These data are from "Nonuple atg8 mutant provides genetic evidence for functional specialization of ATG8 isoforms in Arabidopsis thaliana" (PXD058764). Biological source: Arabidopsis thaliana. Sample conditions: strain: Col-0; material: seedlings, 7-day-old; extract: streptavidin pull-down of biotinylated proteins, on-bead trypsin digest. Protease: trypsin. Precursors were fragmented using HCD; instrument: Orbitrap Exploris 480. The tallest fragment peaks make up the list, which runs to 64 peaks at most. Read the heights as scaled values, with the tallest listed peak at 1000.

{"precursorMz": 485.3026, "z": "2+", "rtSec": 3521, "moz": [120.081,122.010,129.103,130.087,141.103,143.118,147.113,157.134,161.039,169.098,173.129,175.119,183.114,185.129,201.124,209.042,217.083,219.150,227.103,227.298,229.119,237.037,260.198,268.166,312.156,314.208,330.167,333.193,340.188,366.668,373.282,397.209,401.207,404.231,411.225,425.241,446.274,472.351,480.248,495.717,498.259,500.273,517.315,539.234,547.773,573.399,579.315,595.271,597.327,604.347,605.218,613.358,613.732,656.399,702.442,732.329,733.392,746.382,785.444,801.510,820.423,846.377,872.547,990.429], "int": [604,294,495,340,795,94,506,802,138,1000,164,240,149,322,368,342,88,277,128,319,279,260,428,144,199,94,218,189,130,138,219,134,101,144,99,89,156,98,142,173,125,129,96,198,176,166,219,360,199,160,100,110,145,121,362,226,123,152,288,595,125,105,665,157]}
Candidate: PAVETVILK (firm)
Modified residues: none; Monoisotopic mass: 968.5906 Da; Precursor mass error: +0.0 ppm; Share of listed intensity explained: 45%; Bond coverage: 8 of 8; Observed mass: 968.591 Da
Peak labels:
ion	m/z
b2	169.10
a2	141.10
y8	872.55
y7	801.51
y1	147.11
y1-H2O	129.10
y2	260.20
y6	702.44
y1-NH3	130.09
b6-H2O	579.32
y3	373.28
internal VET	330.17
internal VET-H2O	312.16
b6	597.33
y5	573.40
b3	268.17
b5-H2O	480.25
b4	397.21
b5	498.26
internal AVET	401.21
y4	472.35
internal TVI	314.21